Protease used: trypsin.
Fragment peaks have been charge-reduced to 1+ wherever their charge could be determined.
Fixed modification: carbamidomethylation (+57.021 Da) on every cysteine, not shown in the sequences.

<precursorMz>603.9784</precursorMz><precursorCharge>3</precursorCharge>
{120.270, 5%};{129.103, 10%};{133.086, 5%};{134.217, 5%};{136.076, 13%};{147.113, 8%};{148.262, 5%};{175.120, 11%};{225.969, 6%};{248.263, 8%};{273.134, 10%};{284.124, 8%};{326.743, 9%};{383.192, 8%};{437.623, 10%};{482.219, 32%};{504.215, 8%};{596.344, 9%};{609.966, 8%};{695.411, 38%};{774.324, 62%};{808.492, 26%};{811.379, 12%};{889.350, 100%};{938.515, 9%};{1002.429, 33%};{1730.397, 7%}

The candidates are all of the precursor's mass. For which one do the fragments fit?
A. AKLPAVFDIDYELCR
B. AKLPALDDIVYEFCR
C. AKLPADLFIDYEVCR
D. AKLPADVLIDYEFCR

D
The b and y ion matches total 1 for A, 3 for B, 2 for C and 8 for D.

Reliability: 99%
Interpreted peaks: 136.08 (imm(Y)), 175.12 (y1), 284.12 (int(PAD)), 383.19 (int(PADV)), 482.22 (y3), 596.34 (b6), 695.41 (b7), 774.32 (y5), 808.49 (b8), 889.35 (y6), 1002.43 (y7)